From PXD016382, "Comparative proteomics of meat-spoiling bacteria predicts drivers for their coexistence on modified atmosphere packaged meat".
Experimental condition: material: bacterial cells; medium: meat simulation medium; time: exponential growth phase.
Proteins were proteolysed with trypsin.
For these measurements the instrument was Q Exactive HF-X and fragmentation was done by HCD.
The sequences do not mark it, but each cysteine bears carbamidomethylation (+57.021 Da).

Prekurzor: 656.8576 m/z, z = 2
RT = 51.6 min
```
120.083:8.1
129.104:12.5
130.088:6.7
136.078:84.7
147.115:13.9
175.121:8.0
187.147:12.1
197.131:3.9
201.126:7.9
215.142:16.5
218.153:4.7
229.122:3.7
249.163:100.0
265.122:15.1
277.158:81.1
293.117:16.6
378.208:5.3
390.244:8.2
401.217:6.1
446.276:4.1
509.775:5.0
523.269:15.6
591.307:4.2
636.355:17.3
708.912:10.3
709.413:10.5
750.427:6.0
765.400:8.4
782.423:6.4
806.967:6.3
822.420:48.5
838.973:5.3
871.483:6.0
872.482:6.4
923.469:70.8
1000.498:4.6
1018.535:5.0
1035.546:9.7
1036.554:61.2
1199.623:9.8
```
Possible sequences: {"IYLTGEISNFR": 0.99}
PTMs: none; Formula: C60H93N15O18; Mass error: +14.0 ppm; Matched intensity: 78%; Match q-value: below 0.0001; Protein's organism: Carnobacterium divergens; Measured neutral mass: 1311.701 Da; Order not shown by the fragments: S8-F10
Peak identities:
* 120.083 = imm F
* 136.078 = imm Y
* 175.121 = y_1
* 187.147 = internal LT-CO
* 197.131 = internal LT-H2O
* 201.126 = internal IS
* 215.142 = internal LT
* 249.163 = a_2
* 277.158 = b_2
* 378.208 = internal YLT
* 390.244 = b_3
* 509.775 = y_9-H2O^2
* 523.269 = y_4
* 591.307 = y_10-H2O^2
* 636.355 = y_5
* 765.400 = y_6
* 822.420 = y_7
* 923.469 = y_8
* 1036.554 = y_9
* 1199.623 = y_10